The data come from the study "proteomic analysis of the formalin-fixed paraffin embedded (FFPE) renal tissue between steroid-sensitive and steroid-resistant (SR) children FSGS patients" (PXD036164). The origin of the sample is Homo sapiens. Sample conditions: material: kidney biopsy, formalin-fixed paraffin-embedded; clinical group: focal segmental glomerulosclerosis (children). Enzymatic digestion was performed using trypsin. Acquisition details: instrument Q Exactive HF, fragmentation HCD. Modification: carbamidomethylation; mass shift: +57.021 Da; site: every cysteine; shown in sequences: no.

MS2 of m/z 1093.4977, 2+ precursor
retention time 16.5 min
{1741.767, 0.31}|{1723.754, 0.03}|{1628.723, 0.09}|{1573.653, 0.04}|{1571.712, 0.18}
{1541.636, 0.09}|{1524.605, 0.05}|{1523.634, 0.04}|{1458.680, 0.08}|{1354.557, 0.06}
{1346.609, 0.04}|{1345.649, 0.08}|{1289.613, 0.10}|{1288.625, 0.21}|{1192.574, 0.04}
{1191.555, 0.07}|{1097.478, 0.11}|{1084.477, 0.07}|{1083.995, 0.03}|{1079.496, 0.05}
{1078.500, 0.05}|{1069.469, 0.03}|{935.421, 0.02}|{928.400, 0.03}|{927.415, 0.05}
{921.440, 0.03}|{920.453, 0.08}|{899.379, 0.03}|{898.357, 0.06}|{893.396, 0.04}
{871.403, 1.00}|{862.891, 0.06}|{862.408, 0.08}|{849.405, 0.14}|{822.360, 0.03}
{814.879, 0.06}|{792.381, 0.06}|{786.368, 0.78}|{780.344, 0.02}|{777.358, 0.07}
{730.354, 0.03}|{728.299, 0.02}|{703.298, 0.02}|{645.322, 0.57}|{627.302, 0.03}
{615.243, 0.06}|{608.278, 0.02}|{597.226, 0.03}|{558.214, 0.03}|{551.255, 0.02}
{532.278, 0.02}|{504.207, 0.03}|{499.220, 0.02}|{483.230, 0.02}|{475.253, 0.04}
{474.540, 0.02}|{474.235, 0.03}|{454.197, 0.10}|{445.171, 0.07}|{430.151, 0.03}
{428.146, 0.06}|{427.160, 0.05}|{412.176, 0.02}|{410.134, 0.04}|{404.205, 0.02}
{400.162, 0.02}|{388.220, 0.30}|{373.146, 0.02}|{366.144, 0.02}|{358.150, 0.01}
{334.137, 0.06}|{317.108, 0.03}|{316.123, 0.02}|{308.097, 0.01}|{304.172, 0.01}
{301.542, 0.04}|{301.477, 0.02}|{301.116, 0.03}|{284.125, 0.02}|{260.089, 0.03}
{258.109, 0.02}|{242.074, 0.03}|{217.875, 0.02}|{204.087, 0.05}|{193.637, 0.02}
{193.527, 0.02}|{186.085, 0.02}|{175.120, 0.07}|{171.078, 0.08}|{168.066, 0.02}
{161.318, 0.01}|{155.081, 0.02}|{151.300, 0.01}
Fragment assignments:
155.081: internal GP
171.078: internal P(+15.99)G
186.085: internal GQ
242.074: b3-H2O
258.109: internal P(+15.99)GS
260.089: b3
284.125: internal P(+15.99)GP(+15.99)
317.108: b4
388.220: y4
427.160: b5-H2O
428.146: b5-NH3
445.171: b5
475.253: y5
532.278: y6
558.214: b6
597.226: b7-H2O
615.243: b7
627.302: y7-H2O
645.322: y7
728.299: b8
777.358: y17-H2O²⁺
786.368: y17²⁺
792.381: y8
814.879: y18²⁺
849.405: y9
862.408: y19-H2O²⁺
862.891: y19-NH3²⁺
871.403: y19²⁺
898.357: b10
920.453: y10
935.421: y20²⁺
1078.500: y12
1079.496: y12 iso1
1084.477: precursor-H2O²⁺
1191.555: y13
1288.625: y14
1345.649: y15
1458.680: y16
1523.634: b17-H2O
1524.605: b17-NH3
1541.636: b17
1571.712: y17
1628.723: y18
Top hit: GSDGQP(+15.99)GP(+15.99)P(+15.99)GPP(+15.99)GTAGFP(+15.99)GSP(+15.99)GAK
P(correct): 75%
Also possible: none close